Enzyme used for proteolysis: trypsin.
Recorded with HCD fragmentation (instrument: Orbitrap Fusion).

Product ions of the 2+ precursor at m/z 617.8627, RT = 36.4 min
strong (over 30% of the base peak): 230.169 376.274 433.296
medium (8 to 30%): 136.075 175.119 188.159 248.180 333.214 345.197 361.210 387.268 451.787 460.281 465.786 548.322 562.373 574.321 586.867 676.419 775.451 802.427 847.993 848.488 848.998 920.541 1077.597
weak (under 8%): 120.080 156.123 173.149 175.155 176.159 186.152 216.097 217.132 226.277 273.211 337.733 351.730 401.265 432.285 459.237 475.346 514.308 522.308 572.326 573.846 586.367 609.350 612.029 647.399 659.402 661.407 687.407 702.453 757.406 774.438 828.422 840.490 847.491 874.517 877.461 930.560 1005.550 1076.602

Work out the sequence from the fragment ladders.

At charge 2+, a precursor m/z of 617.8627 gives a neutral mass of 1233.711 Da.

y series from the C-terminal end, starting value H2O + H+ (19.018):
y1 376.274: +357.256 = K(+229.16)
y2 433.296: +57.022 = G
y3 548.322: +115.026 = D
y4 661.407: +113.085 = L/I
y5 775.451: +114.044 = N
y6 874.517: +99.066 = V
Remainder from the last y ion to MH+: 360.20 = M with the terminal +229.16

Starting from a proton (1.007), the b series reads from the N-terminus:
b1 361.210: +360.203 = M with the terminal +229.16
b2 460.281: +99.071 = V
b3 574.321: +114.040 = N
b4 687.407: +113.086 = L/I
b5 802.427: +115.020 = D
From: last b ion; to: whole peptide (MH+ - H2O); difference: 414.28 = a gap, perhaps G + K(+229.16)

Peptide match [+229.1629]-MVNIDGK[+229.1629]; calc. mass 1233.716 Da. Telling L from I takes more than these masses.

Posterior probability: 99%
Peaks accounted for:
* 230.169 = cleaved tag
* 376.274 = y1+
* 433.296 = y2+
* 548.322 = y3+
* 361.210 = b1+
* 574.321 = b3+
* 802.427 = b5+
* 775.451 = y5+
* 333.214 = a1+
* 460.281 = b2+
* 874.517 = y6+
* 687.407 = b4+
* 661.407 = y4+
* 432.285 = a2+
* 609.350 = precursor-NH3++
* 774.438 = a5+